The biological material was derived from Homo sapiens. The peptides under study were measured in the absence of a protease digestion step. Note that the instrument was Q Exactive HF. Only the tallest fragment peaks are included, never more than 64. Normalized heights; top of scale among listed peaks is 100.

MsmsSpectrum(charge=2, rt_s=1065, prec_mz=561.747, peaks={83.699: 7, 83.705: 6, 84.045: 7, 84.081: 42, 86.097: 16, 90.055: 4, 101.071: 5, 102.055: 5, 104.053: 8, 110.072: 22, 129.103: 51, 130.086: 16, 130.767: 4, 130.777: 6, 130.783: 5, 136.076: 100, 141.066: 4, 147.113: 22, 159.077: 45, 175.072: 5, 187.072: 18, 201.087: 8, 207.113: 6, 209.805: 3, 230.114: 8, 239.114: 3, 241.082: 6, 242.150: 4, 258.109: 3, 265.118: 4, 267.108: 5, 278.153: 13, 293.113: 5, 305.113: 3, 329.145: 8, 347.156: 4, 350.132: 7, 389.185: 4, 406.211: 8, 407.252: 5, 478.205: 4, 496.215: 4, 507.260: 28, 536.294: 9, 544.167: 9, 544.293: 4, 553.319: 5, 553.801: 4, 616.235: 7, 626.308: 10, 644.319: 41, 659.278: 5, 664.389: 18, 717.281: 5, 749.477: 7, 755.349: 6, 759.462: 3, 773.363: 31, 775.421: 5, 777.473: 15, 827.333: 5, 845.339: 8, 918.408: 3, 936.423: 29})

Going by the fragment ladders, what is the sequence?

The precursor m/z of 561.747 at charge 2+ translates to a neutral mass of 1121.479 Da.

We read the y series from the C-terminus, starting from water plus a proton (19.018):
y1 147.113: +128.095 = K
y2 278.153: +131.040 = M
y3 406.211: +128.058 = Q
y4 507.260: +101.049 = T
y5 644.319: +137.059 = H
y6 773.363: +129.044 = E
y7 936.423: +163.060 = Y
Remainder from the last y ion to MH+: 186.06 = possibly W, or A + D, or E + G (order not shown)

Start at 1.007 (a proton) and follow the b series from the N-terminus:
b? 187.072: +186.065 = possibly W, or A + D, or E + G (order not shown)
b? 350.132: +163.060 = Y
b? 616.235: +266.103 = possibly E + H (order not shown)
b? 717.281: +101.046 = T
b? 845.339: +128.058 = Q
Delta mass, final b ion to full peptide (MH+ minus water): 259.14 = possibly K + M (order not shown)

So far the sequence reads [186.065 Da]YEHTQMK, with masses in place of the unread parts.

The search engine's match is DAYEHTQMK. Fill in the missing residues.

186.065 = DA (calculated 186.064)
Peptide mass: 1121.481 Da (calculated).

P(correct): 99%
Peak assignments: 136.076 (Y immonium), 129.103 (y1-H2O), 159.077 (a2), 84.081 (K-NH3 immonium), 644.319 (y5), 773.363 (y6), 936.423 (y7), 507.260 (y4), 110.072 (H immonium), 147.113 (y1), 187.072 (b2), 130.086 (y1-NH3), 278.153 (y2), 626.308 (y5-H2O), 845.339 (b7), 104.053 (M immonium), 230.114 (int(TQ)), 406.211 (y3), 616.235 (b5), 350.132 (b3), 84.045 (E-H2O immonium), 755.349 (y6-H2O), 293.113 (int(YE)), 101.071 (Q immonium), 717.281 (b6), 267.108 (int(EH)), 827.333 (b7-H2O), 102.055 (E immonium), 496.215 (int(EHTQ)), 265.118 (int(YE-CO)), 389.185 (y3-NH3), 918.408 (y7-H2O), 239.114 (int(HT))